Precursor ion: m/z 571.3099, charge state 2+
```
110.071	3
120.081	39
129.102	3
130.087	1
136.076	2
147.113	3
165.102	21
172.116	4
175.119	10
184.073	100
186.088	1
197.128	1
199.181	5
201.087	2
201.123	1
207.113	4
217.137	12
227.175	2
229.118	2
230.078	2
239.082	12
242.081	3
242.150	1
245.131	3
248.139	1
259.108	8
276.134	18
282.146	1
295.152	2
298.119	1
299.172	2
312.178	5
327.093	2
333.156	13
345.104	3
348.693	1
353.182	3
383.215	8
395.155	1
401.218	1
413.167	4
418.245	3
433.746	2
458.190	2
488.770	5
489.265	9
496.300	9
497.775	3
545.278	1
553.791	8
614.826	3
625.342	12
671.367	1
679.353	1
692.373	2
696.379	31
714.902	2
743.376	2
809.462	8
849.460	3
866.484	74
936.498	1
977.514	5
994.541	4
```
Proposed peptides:
1. FQGLAELAHR (prob. 0.99)
Monoisotopic mass: 1140.6040 Da; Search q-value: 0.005; Protein: UDP-N-acetylglucosamine--peptide N-acetylglucosaminyltransferase 110 kDa subunit (OGT, O15294); Location: 21-30; Taxon: Homo sapiens; Measured neutral mass: 1140.605 Da; Peptide ends: one end was not made by the enzyme; Order taken from the database: none
Annotation: 110.071 = immonium H | 120.081 = immonium F | 175.119 = y(1)+ | 186.088 = QG internal | 201.087 = AE internal | 242.150 = GLA internal | 248.139 = a(2)+ | 259.108 = b(2)-NH3+ | 276.134 = b(2)+ | 295.152 = y(2)-NH3+ | 299.172 = QGL internal | 312.178 = y(2)+ | 333.156 = b(3)+ | 348.693 = y(6)++ | 383.215 = y(3)+ | 433.746 = y(8)++ | 488.770 = y(9)-H2O++ | 489.265 = y(9)-NH3++ | 496.300 = y(4)+ | 497.775 = y(9)++ | 625.342 = y(5)+ | 679.353 = y(6)-NH3+ | 696.379 = y(6)+ | 809.462 = y(7)+ | 849.460 = y(8)-NH3+ | 866.484 = y(8)+ | 977.514 = y(9)-NH3+ | 994.541 = y(9)+

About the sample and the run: Source species: Homo sapiens. The sample: material: gel band of OGT protein; extract: SDS-PAGE in-gel trypsin digest. Proteins were digested with trypsin. Acquisition: HCD on Orbitrap Fusion Lumos.